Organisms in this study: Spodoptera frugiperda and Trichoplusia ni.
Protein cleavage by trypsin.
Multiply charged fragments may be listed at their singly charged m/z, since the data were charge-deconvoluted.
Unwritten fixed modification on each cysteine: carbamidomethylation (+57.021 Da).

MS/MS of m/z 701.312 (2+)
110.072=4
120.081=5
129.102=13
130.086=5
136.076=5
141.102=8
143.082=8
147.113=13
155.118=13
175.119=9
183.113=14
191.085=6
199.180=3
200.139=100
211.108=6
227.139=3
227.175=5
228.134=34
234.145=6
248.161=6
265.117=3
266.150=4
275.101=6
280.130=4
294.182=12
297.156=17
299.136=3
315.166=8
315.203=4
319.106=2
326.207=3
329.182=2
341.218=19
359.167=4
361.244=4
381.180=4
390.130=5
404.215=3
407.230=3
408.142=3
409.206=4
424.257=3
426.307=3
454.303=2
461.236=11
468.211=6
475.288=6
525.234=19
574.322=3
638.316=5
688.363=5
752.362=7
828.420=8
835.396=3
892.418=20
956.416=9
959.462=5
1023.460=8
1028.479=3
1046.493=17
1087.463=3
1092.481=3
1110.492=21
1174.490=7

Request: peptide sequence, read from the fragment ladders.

The precursor has m/z 701.312 and charge 2+, which gives a neutral mass of 1400.609 Da.

The y series goes from the C-terminus, and its starting value is water plus a proton (19.018):
y1 147.113: +128.095 = K
y2 234.145: +87.032 = S
y3 381.180: +147.035 = M(+15.99)
y4 468.211: +87.031 = S
y5 525.234: +57.023 = G
y6 638.316: +113.082 = L/I
y7 752.362: +114.046 = N
y9 956.416: +204.054 = a gap (could be G + M(+15.99), in either order)
y10 1087.463: +131.047 = M
y11 1174.490: +87.027 = S
From the last y ion to the whole peptide (MH+): 227.13 = a gap (could be A + R, or L/I + N, or Q + V, in either order)

The b series goes from the N-terminus, and its starting value is a proton (1.007):
b2 228.134: +227.127 = a gap (could be A + R, or L/I + N, or Q + V, in either order)
b3 315.166: +87.032 = S

Partial sequence: <gap 227.127>SM<gap 204.054>NLGSM[Oxidation]SK. L stands for leucine or isoleucine, which have the same mass.

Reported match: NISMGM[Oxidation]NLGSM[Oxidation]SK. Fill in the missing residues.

- NI: calculated 227.127, observed 227.127
- GM[Oxidation]: calculated 204.057, observed 204.054
Its calculated mass is 1400.610 Da, and the precursor gives 1400.609.

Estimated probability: 0.98
Ions assigned: 200.139 a2, 228.134 b2, 1110.492 y11-CH4SO, 892.418 y9-CH4SO, 525.234 y5, 297.156 b3-H2O, 129.102 y1-H2O, 147.113 y1, 461.236 y5-CH4SO, 956.416 y9, 315.166 b3, 1023.460 y10-CH4SO, 1174.490 y11, 752.362 y7, 468.211 y4, 211.108 b2-NH3, 234.145 y2, 130.086 y1-NH3, 638.316 y6, 688.363 y7-CH4SO, 381.180 y3, 574.322 y6-CH4SO, 404.215 y4-CH4SO, 1087.463 y10, 835.396 y8-CH4SO, 319.106 internal GM[Oxidation]N